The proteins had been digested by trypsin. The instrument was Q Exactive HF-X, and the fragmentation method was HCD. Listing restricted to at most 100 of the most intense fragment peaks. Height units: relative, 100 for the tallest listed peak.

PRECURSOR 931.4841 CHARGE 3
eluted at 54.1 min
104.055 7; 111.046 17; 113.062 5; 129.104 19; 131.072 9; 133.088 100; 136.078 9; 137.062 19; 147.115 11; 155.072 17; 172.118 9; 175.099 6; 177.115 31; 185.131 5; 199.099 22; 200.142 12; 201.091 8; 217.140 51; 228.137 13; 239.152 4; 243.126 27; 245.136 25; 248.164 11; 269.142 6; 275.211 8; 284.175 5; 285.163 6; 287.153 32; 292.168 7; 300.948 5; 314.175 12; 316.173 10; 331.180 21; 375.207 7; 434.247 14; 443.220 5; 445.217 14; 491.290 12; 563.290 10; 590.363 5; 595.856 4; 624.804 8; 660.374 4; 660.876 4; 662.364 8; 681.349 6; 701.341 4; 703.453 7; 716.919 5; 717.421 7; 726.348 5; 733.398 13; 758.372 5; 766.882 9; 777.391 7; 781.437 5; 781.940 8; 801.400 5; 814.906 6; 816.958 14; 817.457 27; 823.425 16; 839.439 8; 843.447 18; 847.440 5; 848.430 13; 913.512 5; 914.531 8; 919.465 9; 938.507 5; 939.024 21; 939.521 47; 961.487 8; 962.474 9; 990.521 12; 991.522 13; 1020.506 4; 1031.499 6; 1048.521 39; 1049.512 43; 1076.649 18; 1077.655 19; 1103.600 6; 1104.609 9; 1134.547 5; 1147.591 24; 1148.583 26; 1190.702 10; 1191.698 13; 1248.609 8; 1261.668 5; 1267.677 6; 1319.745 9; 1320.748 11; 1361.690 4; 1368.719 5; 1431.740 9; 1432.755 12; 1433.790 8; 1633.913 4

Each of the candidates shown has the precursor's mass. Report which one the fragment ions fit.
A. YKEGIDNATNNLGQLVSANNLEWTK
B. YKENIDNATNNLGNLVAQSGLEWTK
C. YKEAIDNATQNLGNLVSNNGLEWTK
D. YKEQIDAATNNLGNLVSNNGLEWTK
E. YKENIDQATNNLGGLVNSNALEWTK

D
Counting the matched b and y ions gives 5 for A, 6 for B, 18 for C, 21 for D and 6 for E.

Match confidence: firm, 99%
Marked peaks: 147.115 is y1 | 248.164 is y2 | 434.247 is y3 | 563.290 is y4 | 733.398 is y6 | 847.440 is y7 | 961.487 is y8 | 1048.521 is y9 | 1147.591 is y10 | 1431.740 is y13 | 292.168 is b2 | 662.364 is b5 | 777.391 is b6 | 848.430 is b7 | 919.465 is b8 | 1020.506 is b9 | 1248.609 is b11 | 624.804 is b11^2+ | 1361.690 is b12 | 681.349 is b12^2+ | 766.882 is b14^2+ | 823.425 is b15^2+ | 129.104 is y1-18 | 1031.499 is y9-17 | 701.341 is b13-17^2+ | 758.372 is b14-17^2+ | 814.906 is b15-17^2+ | 136.078 is imm Y | 1432.755 is y13 M+1